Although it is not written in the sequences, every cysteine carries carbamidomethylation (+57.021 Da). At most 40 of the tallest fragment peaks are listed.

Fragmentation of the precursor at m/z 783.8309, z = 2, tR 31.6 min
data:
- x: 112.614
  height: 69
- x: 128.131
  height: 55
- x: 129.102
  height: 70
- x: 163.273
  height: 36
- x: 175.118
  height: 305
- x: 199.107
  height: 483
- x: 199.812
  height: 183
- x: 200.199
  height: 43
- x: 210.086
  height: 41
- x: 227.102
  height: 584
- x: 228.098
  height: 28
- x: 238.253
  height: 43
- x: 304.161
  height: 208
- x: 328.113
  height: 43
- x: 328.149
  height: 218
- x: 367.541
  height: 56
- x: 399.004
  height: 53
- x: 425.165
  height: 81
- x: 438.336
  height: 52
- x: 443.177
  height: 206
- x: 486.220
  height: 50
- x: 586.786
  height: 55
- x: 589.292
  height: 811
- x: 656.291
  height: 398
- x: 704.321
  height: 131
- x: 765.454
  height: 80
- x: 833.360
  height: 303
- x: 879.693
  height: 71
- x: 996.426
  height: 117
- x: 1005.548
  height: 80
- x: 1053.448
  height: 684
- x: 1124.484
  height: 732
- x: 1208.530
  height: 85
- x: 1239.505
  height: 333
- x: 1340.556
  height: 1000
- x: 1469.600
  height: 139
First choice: PETDAGYEDGVEER
Reliability: 99%
Other candidates: nothing close
Modified residues: none
Molecular formula: C64H95N17O29
Theoretical neutral mass: 1565.6482 Da
Share of listed intensity explained: 80%
Cleavages seen: 11 of 13
Protein match: Putative retinoblastoma-binding protein 4 (Rbbp4) (A0A3Q0KVE1)
Organism: Schistosoma mansoni
Neutral mass: 1565.647 Da
What each peak is: y(1) at 175.118, a(2) at 199.107, b(2) at 227.102, y(2) at 304.161, b(3) at 328.149, b(4)-H2O at 425.165, b(4) at 443.177, y(5) at 589.292, y(6) at 704.321, y(7) at 833.360, y(8) at 996.426, y(9) at 1053.448, y(10) at 1124.484, y(11) at 1239.505, y(12) at 1340.556, y(13) at 1469.600

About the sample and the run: The sample comes from Schistosoma mansoni. Sample details: material: esophageal fragment of adult worm; time: adult, 45 days after mouse infection. The peptides result from digestion with trypsin. Tandem mass spectra were obtained on Q Exactive HF.